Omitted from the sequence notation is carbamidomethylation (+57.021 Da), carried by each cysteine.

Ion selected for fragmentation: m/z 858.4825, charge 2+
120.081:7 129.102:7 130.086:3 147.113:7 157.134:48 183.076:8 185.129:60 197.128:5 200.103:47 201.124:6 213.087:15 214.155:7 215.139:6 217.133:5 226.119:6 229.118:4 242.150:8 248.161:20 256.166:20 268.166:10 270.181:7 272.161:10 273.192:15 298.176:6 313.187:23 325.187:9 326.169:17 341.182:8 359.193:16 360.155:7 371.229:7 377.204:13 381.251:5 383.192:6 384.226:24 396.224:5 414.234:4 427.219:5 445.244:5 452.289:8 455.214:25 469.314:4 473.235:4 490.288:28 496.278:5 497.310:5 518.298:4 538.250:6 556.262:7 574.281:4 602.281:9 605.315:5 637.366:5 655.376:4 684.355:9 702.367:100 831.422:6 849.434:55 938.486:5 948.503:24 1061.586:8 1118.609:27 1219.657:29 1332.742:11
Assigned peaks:
imm F 120.081
y1-H2O 129.102
y1-NH3 130.086
y1 147.113
a2 157.134
b2 185.129
internal LT-H2O 197.128
internal AQ 200.103
internal DI-CO 201.124
internal PD 213.087
internal QL-CO 214.155
internal LT 215.139
internal DI 229.118
internal QL 242.150
y2 248.161
b3 256.166
internal GLV 270.181
internal LTG 272.161
internal IAQ 313.187
internal PDI 326.169
y3-H2O 359.193
internal FPD 360.155
internal TGLV 371.229
y3 377.204
b4 384.226
internal AQLT 414.234
internal PDIE 455.214
a5 469.314
y4 490.288
b5 497.310
internal PDIET 556.262
y5 605.315
b7-H2O 637.366
b7 655.376
y6-H2O 684.355
y6 702.367
y7-H2O 831.422
y7 849.434
y8 948.503
y9 1061.586
y10 1118.609
y11 1219.657
y12 1332.742
ID: AIAQLTGLVFPDIETK (confident)
Modified residues: none
Theoretical neutral mass: 1714.9505 Da
Bond coverage: 14 of 15
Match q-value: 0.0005

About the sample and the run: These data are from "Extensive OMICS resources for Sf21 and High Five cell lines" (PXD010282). Species listed for the study: Spodoptera frugiperda and Trichoplusia ni. The sample: strain: Sf21; material: cells; extract: tryptic peptides, high pH reversed-phase prefractionated; method: MaxQuant Andromeda peak list, HCD FTMS. Proteins were cut into peptides with trypsin. The peak lists were processed by MaxQuant, which moves fragments of known charge to their 1+ m/z.